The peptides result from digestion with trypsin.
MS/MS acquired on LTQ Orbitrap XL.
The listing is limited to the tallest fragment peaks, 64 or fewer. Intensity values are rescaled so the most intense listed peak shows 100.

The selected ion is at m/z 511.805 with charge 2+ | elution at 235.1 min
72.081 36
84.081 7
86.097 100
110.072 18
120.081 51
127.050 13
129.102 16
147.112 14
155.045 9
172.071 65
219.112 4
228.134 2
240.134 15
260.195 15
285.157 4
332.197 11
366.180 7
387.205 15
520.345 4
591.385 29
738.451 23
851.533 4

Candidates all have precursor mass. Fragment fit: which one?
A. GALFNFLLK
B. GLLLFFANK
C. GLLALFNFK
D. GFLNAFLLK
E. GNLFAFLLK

E

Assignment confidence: high, 99%
Ion assignments: imm(L/I) (86.097), b2 (172.071), imm(F) (120.081), y5 (591.385), y6 (738.451), y1-H2O (129.102), y2 (260.195), y1 (147.112), internal LFA (332.197), b2-NH3 (155.045), internal FAF (366.180), imm(K-NH3) (84.081), y4 (520.345), internal FA (219.112), b3 (285.157), y7 (851.533), internal NL (228.134)